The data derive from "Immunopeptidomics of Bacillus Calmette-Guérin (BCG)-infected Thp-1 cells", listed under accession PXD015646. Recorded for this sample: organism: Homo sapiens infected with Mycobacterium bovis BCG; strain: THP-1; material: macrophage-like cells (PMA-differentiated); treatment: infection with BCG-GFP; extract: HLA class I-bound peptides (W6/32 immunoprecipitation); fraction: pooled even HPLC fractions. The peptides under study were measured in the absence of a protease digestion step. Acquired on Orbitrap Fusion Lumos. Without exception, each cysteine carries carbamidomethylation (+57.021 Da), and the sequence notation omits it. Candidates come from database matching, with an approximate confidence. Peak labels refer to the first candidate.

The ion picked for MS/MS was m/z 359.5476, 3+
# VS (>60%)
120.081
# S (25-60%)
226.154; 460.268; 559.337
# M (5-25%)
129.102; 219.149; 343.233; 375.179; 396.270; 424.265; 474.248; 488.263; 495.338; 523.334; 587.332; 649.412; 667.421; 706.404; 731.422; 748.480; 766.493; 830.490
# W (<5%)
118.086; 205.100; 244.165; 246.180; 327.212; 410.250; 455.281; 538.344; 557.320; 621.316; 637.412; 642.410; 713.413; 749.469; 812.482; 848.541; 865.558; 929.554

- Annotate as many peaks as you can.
  120.081: Imm-F | 488.263: internal ARM[Oxidation]I | 219.149: a2 | 766.493: y7-CH4SO | 830.490: y7 | 375.179: internal ARM[Oxidation] | 474.248: internal VARM[Oxidation] | 343.233: y3 | 557.320: b5-CH4SO | 865.558: y8-CH4SO | 929.554: y8 | 118.086: y1 | 246.180: y2 | 327.212: internal VAR | 621.316: b5

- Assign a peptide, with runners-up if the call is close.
  FVARM[Oxidation]IPKV
ID confidence: firm

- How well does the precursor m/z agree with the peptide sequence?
  The computed m/z is 359.5477; the error is therefore -0.2 ppm.

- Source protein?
  Multifunctional methyltransferase subunit TRM112-like protein (TRMT112, Q9UI30, Homo sapiens), residues 41 to 49.

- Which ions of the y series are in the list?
  y1, y2, y3, y7 and y8.